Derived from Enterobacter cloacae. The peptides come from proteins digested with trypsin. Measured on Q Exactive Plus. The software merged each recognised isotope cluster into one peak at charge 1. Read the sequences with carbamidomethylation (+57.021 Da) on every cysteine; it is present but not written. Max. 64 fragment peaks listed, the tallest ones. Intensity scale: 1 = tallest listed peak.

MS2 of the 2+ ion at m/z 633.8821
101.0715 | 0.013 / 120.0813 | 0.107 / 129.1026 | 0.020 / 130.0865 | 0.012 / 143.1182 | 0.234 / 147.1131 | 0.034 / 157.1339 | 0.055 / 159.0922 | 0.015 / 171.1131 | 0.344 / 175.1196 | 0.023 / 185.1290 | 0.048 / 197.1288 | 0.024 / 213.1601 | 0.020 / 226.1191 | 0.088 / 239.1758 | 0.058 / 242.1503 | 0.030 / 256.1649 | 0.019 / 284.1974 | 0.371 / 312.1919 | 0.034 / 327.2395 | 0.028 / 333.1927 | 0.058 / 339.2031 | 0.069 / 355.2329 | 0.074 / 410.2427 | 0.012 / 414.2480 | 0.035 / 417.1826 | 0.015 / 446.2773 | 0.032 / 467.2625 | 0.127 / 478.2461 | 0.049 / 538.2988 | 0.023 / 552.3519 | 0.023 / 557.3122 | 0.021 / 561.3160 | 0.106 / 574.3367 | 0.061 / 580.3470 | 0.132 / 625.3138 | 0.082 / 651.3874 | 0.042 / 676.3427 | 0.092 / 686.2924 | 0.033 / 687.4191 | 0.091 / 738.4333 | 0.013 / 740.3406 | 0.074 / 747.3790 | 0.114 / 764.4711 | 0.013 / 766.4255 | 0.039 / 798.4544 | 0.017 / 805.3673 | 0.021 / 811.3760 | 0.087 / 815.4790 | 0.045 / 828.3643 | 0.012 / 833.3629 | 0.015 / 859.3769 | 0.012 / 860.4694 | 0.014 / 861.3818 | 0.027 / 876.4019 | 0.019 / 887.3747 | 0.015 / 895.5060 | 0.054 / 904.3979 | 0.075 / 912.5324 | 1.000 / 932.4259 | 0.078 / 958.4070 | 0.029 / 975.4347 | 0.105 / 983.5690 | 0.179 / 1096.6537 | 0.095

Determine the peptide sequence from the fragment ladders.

The precursor's neutral mass is 1265.750 Da, given m/z 633.8821 and charge 2+.

The y series goes from the C-terminus, and its starting value is water plus a proton (19.018):
y1 147.1131: +128.0953 = K
y2 333.1927: +186.0796 = W
y3 446.2773: +113.0846 = L/I
y4 574.3367: +128.0594 = Q
y5 687.4191: +113.0824 = L/I
y6 815.4790: +128.0599 = Q
y7 912.5324: +97.0534 = P
y8 983.5690: +71.0366 = A
y9 1096.6537: +113.0847 = L/I
The gap from the last y ion to the whole peptide (MH+) is 170.10, which corresponds to a mass that would fit A + V, or G + L/I

b ions, from the N-terminus, starting at a proton (1.007):
b2 171.1131: +170.1058 = a mass that would fit A + V, or G + L/I
b3 284.1974: +113.0843 = L/I
b4 355.2329: +71.0355 = A
b6 580.3470: +225.1141 = a mass that would fit P + Q

The steps fix <gap 170.1058>LAPQLQLWK, where a mass stands for residues that they leave open. Mass does not tell L from I, so L stands for either.

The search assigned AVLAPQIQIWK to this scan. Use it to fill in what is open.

- AV: calculated 170.106, observed 170.1058
Its calculated mass is 1265.750 Da, and the precursor gives 1265.750.

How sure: 0.99
Labelled peaks:
- imm Q, 101.0715
- y1-H2O, 129.1026
- y1-NH3, 130.0865
- a2, 143.1182
- y1, 147.1131
- int. LA-CO, 157.1339
- imm W, 159.0922
- b2, 171.1131
- int. LA, 185.1290
- int. VL, 213.1601
- int. PQ, 226.1191
- int. QI, 242.1503
- b3, 284.1974
- a4, 327.2395
- y2, 333.1927
- int. PQI, 339.2031
- b4, 355.2329
- int. LAPQ, 410.2427
- y3, 446.2773
- int. PQIQ, 467.2625
- a6, 552.3519
- y4-NH3, 557.3122
- y4, 574.3367
- b6, 580.3470
- y5, 687.4191
- int. PQIQIW, 766.4255
- y6-NH3, 798.4544
- y6, 815.4790
- y7-NH3, 895.5060
- y7, 912.5324
- y8, 983.5690
- y9, 1096.6537